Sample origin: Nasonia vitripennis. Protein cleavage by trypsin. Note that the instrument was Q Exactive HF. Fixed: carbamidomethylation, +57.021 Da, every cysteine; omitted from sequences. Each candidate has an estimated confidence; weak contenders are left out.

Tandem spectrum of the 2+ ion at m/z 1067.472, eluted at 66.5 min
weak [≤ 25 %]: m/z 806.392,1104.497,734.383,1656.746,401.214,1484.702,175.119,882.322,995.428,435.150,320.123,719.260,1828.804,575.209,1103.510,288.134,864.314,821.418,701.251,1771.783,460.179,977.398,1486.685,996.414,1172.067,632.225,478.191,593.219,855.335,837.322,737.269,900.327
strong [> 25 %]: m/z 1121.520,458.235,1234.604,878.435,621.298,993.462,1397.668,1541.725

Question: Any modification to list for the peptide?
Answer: None.

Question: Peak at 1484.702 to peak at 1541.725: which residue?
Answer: Gap of 57.023 observed, consistent with residue mass 57.021 for glycine (G).

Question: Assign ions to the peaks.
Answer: y1 175.119; y3 401.214; y4 458.235; y5 621.298; y6 734.383; y7 821.418; y8 878.435; y9 993.462; y10 1121.520; y11 1234.604; y12 1397.668; y13 1484.702; y14 1541.725; y15 1656.746; y16 1771.783; y17 1828.804; b5 478.191; b6 593.219; b8 737.269; y10-H2O 1103.510; y10-NH3 1104.497; b3-H2O 288.134; b5-H2O 460.179; b6-H2O 575.209; b7-H2O 632.225; b8-H2O 719.260; b9-H2O 882.322; internal FGD 320.123; internal FGDD 435.150

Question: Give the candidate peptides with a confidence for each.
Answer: GTFGDDGSYIQDGSIYGPER (almost certain)